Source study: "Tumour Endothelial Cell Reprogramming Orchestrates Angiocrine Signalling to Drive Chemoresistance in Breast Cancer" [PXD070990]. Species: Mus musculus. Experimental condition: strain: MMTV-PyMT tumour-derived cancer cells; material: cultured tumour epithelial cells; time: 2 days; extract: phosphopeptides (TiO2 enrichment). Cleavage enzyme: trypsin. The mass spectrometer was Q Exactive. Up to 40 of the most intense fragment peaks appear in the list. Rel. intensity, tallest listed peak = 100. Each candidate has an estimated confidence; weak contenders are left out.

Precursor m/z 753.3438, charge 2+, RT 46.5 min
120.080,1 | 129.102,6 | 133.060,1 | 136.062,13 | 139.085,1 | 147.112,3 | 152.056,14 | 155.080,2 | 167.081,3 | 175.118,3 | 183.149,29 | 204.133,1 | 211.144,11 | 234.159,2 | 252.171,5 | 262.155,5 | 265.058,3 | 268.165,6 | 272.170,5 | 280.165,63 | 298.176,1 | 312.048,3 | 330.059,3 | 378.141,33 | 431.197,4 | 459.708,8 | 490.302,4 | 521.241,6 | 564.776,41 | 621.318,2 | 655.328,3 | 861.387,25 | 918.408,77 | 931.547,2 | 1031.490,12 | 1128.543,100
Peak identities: 1128.543 y11, 918.408 y9, 280.165 b3-H3PO4, 564.776 y11^2, 378.141 b3, 183.149 PL-CO internal, 861.387 y8, 1031.490 y10, 211.144 PL internal, 459.708 y9^2, 268.165 PIG internal, 272.170 y2, 431.197 y8^2, 490.302 b5-H3PO4, 175.118 y1, 167.081 b2-H3PO4, 265.058 b2, 155.080 GP internal, 621.318 y12^2
Possible identities:
1) S(+79.97)PLPIGPSSC(+57.02)ASPR | firm
Modified residues: phosphorylation on S1 and carbamidomethylation on C10
Precursor mass error: -1.0 ppm
Residues whose order the peaks leave open: S1-P2, P7-S12